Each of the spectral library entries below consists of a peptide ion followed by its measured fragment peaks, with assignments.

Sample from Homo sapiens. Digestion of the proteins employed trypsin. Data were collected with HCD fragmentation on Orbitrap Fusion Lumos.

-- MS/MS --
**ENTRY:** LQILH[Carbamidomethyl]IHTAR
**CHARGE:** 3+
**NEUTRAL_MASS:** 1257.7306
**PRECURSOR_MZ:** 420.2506
m/z (Th)              Relative intensity    assignment
=================================================================
115.086               4
120.080               31
129.101               17
130.049               9
130.085               9
131.117               4
136.075               13
141.101               3
143.117               8
147.112               11
157.132               4
158.091               6                     y1-NH3
159.111               8
167.091               4
173.127               5
175.118               29                    y1
197.127               7
199.179               7
200.138               4
201.122               4
217.096               4
225.122               4                     b2-NH3
235.106               6
241.080               6
242.148               6                     b2
273.137               17
288.201               22
324.201               4
325.159               11
329.679               12
342.212               5
359.238               100
381.211               7
396.214               7                     y6++
410.248               11
436.069               4
438.243               21
447.221               4
452.756               6                     y7++
458.306               31
484.259               7                     y4
493.921               8
509.298               9                     y8++
527.601               5
539.291               6
545.337               34
546.253               4
564.815               12                    y9-NH3++
565.315               13                    y9-NH3++ isotope
567.285               30
573.331               21                    y9++
577.333               6
585.296               10
597.345               6                     y5
617.811               6
674.376               7
692.357               11
696.328               18
714.337               9
755.364               5
765.347               16
783.358               29
791.424               6                     y6
801.368               12
Confidence in the match: 0.90

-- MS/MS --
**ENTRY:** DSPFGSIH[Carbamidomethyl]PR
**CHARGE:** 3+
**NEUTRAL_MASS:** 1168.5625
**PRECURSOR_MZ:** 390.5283
m/z (Th)              Relative intensity    assignment
=================================================================
110.071               12                    imm(H)
115.050               9
120.080               48                    imm(F)
129.102               34
130.049               32
130.086               9
136.075               14
143.118               10
147.112               22
149.023               27
157.060               14
157.096               7
167.081               11
167.092               28
169.133               7
173.128               16                    internal-SI-CO
175.071               97                    a2
175.118               38                    y1
177.102               9                     internal-FG-CO
197.128               16
201.123               7                     internal-SI
203.066               30                    b2
205.096               13                    internal-FG
215.138               9
217.133               67                    internal-PF-CO
233.629               12                    y3++
245.128               14                    internal-PF
254.113               12
261.971               8
272.171               95                    y2
288.202               14
290.170               10                    y4++
302.150               9                     internal-PFG
310.175               15
322.188               13
323.174               100                   y8+++
333.687               14                    y5++
341.217               19
355.069               10
362.198               63                    y6++
369.192               7
377.213               10
377.702               15
401.286               25
424.230               9
425.203               10
426.726               7                     y7-H2O++
427.202               8
435.732               94                    y7++
442.756               7
452.223               10                    internal-GSIH[Carbamidomethyl]
466.251               49                    y3
484.257               25                    y8++
506.308               7
538.286               14
540.286               8
571.300               10
579.336               21                    y4
599.293               23
624.405               13
658.293               9
666.367               23                    y5
723.388               97                    y6
870.456               64                    y7
Confidence in the match: 0.90

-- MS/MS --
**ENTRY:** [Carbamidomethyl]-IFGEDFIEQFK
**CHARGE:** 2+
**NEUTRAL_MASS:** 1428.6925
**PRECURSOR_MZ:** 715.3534
m/z (Th)              Relative intensity    assignment
=================================================================
123.449               3
129.101               6                     y1-H2O
136.075               5
141.917               4
143.117               100                   a1
147.112               5                     y1
171.112               4                     b1
177.972               4
178.297               5
178.532               4
179.962               4
201.121               4
222.103               4
223.244               4
245.163               6
249.656               4
290.185               58                    a2
294.180               7                     y2
318.180               12                    b2
361.186               5
375.201               8                     b3
414.746               4
431.741               4
449.164               5                     internal-FGED
516.276               6
551.279               17                    y4
556.806               7
560.023               6
619.268               9                     b5
664.358               6                     y5
740.388               6
793.415               24                    y6-H2O
811.427               12                    y6
828.479               10
926.458               16                    y7
957.559               15
990.473               6
1004.557              9
1055.498              15                    y8
1095.510              5
1112.519              98                    y9
1242.562              5                     y10-NH3
1259.585              70                    y10
Confidence in the match: 0.85